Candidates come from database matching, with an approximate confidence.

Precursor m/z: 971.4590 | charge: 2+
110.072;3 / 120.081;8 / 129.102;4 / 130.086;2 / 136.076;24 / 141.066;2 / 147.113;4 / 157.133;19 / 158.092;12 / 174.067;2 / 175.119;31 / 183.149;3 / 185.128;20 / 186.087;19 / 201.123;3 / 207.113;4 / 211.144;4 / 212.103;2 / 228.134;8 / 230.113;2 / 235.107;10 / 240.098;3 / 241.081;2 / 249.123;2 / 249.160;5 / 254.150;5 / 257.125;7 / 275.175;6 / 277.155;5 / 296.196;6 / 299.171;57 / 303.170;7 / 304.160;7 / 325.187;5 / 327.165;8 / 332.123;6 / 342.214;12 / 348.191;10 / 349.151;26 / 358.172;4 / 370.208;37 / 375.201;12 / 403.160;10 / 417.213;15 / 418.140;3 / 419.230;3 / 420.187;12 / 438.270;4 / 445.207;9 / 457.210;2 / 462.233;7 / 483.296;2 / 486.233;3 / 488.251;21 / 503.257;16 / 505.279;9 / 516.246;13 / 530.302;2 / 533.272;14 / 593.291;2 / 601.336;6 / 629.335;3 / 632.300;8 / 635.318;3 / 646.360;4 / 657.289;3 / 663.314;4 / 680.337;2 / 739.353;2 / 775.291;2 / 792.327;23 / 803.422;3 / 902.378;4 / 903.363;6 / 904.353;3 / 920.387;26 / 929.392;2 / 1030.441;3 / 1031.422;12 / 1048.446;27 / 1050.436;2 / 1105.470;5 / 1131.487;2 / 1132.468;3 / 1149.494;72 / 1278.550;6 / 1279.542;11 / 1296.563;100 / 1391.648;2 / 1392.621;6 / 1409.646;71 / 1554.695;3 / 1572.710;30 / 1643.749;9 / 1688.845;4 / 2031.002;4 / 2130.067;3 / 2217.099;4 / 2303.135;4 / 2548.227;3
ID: ALNAYLFTQQC(cam)EQAER
Probability: 99%
Error: -0.8 ppm; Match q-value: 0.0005
Fragment assignments: 120.081 -> imm F | 136.076 -> imm Y | 157.133 -> a2 | 158.092 -> y1-NH3 | 175.119 -> y1 | 185.128 -> b2 | 186.087 -> internal-NA | 207.113 -> internal-AY-CO | 212.103 -> internal-TQ-H2O | 228.134 -> internal-LN | 230.113 -> internal-TQ | 235.107 -> internal-AY | 249.123 -> internal-FT | 249.160 -> internal-YL-CO | 257.125 -> internal-QQ | 277.155 -> internal-YL | 299.171 -> b3 | 304.160 -> y2 | 342.214 -> a4 | 348.191 -> internal-AYL | 349.151 -> internal-NAY | 358.172 -> y3-NH3 | 370.208 -> b4 | 375.201 -> y3 | 418.140 -> internal-QC(cam)E | 462.233 -> internal-LNAY | 486.233 -> y4-NH3 | 503.257 -> y4 | 505.279 -> a5 | 516.246 -> b5-NH3 | 533.272 -> b5 | 629.335 -> b6-NH3 | 632.300 -> y5 | 646.360 -> b6 | 792.327 -> y6 | 902.378 -> y7-H2O | 903.363 -> y7-NH3 | 920.387 -> y7 | 1030.441 -> y8-H2O | 1031.422 -> y8-NH3 | 1048.446 -> y8 | 1131.487 -> y9-H2O | 1132.468 -> y9-NH3 | 1149.494 -> y9 | 1278.550 -> y10-H2O | 1279.542 -> y10-NH3 | 1296.563 -> y10 | 1391.648 -> y11-H2O | 1392.621 -> y11-NH3 | 1409.646 -> y11 | 1554.695 -> y12-H2O | 1572.710 -> y12 | 1643.749 -> y13

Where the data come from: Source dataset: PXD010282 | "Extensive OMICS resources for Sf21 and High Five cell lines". Species in the dataset: Spodoptera frugiperda and Trichoplusia ni. Sample conditions: strain: Sf21; material: cells; extract: tryptic peptides, high pH reversed-phase prefractionated; method: MaxQuant Andromeda peak list, HCD FTMS. The peptides come from proteins digested with trypsin. These are deconvoluted peaks, so an ion of higher charge, the precursor included, can appear at its 1+ m/z.